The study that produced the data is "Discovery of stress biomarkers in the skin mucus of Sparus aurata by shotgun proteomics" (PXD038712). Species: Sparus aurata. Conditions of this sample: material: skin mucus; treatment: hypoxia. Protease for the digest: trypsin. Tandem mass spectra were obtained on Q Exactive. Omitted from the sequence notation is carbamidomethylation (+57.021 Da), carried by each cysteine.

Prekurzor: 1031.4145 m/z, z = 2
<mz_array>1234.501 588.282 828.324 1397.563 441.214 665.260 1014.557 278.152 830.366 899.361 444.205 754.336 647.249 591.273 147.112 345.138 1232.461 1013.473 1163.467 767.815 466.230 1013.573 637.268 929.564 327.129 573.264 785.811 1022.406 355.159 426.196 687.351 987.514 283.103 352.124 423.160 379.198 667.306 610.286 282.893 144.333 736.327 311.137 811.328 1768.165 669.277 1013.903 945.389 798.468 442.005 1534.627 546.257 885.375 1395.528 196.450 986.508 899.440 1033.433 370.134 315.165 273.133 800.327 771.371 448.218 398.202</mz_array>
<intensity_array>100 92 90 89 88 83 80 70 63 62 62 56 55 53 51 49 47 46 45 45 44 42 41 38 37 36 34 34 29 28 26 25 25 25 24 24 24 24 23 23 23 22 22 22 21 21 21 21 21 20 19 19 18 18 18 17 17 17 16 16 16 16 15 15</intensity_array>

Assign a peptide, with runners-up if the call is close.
{"(pyro)-QNGSASHYAMSDYGGSSTMK": "99%"}

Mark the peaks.
y12 (1234.501), b8 (828.324), y13 (1397.563), b7 (665.260), y2 (278.152), y8 (830.366), b9 (899.361), b7-H2O (647.249), y1 (147.112), b12 (1232.461), y11 (1163.467), y14^2 (767.815), y4 (466.230), a7 (637.268), p-H2O^2 (1022.406), b3 (283.103), b4-H2O (352.124), b5-H2O (423.160), y3 (379.198), y7 (667.306), y6 (610.286), y15^2 (811.328), y9 (945.389), y14 (1534.627), b13 (1395.528), b4 (370.134), a8 (800.327), y4-H2O (448.218)

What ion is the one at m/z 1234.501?
The peak at m/z 1234.501 belongs to y12, i.e. the last 12 residues (AMSDYGGSSTMK), charge 1+.

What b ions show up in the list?
b3, b4, b7, b8, b9, b12 and b13.